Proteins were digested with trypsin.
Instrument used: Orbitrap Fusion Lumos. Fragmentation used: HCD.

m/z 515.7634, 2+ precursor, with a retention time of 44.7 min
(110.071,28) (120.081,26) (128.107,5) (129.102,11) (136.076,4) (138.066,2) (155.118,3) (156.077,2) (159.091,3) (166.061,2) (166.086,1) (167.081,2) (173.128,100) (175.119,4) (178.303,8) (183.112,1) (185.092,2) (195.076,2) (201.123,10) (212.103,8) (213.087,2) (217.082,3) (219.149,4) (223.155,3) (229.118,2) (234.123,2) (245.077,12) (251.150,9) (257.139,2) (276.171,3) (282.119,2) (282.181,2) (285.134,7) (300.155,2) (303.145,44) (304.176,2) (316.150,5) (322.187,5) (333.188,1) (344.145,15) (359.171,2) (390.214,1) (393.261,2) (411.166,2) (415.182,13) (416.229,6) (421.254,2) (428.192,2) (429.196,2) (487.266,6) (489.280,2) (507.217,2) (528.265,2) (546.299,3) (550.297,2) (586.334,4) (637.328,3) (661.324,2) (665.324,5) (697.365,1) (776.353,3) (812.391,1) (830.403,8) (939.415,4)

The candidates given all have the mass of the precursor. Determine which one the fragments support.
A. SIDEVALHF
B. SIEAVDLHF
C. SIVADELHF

A fits best.

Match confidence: confident
Interpreted peaks: 173.128 [a2], 303.145 [y2], 110.071 [H immonium], 120.081 [F immonium], 344.145 [internal DEV], 415.182 [internal DEVA], 245.077 [internal DE], 201.123 [b2], 251.150 [internal LH], 830.403 [y7], 285.134 [y2-H2O], 487.266 [y4], 416.229 [y3], 322.187 [internal ALH], 316.150 [b3], 586.334 [y5], 217.082 [internal DE-CO], 223.155 [internal LH-CO], 229.118 [internal ID], 300.155 [internal EVA], 421.254 [internal VALH], 183.112 [b2-H2O], 812.391 [y7-H2O], 166.086 [y1], 697.365 [y6-H2O]